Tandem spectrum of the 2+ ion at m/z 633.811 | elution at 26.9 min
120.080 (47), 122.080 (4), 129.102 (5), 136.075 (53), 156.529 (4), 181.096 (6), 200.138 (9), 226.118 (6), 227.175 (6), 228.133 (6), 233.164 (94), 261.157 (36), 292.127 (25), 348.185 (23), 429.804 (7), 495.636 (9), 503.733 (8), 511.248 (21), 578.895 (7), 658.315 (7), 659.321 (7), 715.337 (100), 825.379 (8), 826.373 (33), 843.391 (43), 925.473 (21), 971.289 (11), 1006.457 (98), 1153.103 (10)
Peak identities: 348.185 [y3 +SNK]; 511.248 [y4 +Y]; 658.315 [y5 +F]; 715.337 [y6 +G]; 843.391 [y7 +Q]; 503.733 [y8++ +Y]; 261.157 [b2 +FL]; 1006.457 [b8]; 129.102 [y1-H2O]; 825.379 [y7-H2O]; 826.373 [y7-NH3]; 233.164 [a2]; 292.127 [int(YQ)]; 120.080 [immonium F]; 136.075 [immonium Y]
Top candidate: FLYQGFYSNK (firm, 99%)
Chemical formula: C62H83N13O16
Calculated monoisotopic mass: 1265.6081 Da
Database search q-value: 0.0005
Organism: Spironucleus salmonicida

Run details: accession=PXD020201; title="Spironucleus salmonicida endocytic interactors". Origin (species): Spironucleus salmonicida. Sample details: extract: native anti-HA co-immunoprecipitation eluate. Digestion enzyme: trypsin. Recorded on Orbitrap Fusion Lumos.